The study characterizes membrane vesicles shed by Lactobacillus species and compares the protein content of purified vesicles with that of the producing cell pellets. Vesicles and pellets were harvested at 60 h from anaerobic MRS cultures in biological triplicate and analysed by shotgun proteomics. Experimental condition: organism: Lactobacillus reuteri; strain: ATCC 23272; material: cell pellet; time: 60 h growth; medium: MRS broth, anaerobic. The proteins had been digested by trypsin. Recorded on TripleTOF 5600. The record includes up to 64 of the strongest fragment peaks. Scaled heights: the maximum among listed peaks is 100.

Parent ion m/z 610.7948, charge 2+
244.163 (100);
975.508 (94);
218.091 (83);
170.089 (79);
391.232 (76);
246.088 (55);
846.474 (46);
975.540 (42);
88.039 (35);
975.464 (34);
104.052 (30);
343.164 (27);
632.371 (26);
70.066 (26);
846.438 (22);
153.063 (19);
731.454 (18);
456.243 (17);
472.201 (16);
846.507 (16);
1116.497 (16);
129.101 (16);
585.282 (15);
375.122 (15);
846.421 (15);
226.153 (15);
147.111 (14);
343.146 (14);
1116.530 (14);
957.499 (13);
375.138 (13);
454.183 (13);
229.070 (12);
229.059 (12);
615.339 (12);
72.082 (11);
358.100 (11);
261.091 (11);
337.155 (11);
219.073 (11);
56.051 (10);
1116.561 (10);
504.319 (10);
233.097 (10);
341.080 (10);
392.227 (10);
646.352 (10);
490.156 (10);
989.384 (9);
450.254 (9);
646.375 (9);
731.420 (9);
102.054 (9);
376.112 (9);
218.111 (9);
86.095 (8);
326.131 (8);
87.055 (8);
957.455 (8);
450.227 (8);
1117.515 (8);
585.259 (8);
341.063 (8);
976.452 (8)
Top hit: NMEDVQIFPK
Confidence: 0.99
Calculated mass: 1219.5907 Da | Intensity explained: 63% | Cleavages seen: 8 of 9 | Protein: Pyruvate kinase (Lreu_0751, A5VJJ1) | Position in protein: 212-221 | Organism: Limosilactobacillus reuteri | Observed mass: 1219.575 Da | Stretches of unproven order: N1-M2
Peak annotations: 244.16 [y2], 975.51 [y8], 218.09 [a2], 391.23 [y3], 246.09 [b2], 846.47 [y7], 88.04 [imm(D)], 104.05 [imm(M)], 343.16 [int DVQ], 632.37 [y5], 70.07 [imm(P)], 731.45 [y6], 456.24 [int DVQI], 472.20 [int EDVQ], 129.10 [y1-H2O], 226.15 [y2-H2O], 147.11 [y1], 957.50 [y8-H2O], 375.14 [b3], 229.06 [b2-NH3], 615.34 [y5-NH3], 72.08 [imm(V)], 358.10 [b3-NH3], 261.09 [int ME], 504.32 [y4], 233.10 [int ME-CO], 490.16 [b4], 102.05 [imm(E)], 376.11 [int MED], 86.10 [imm(L/I)], 87.06 [a1]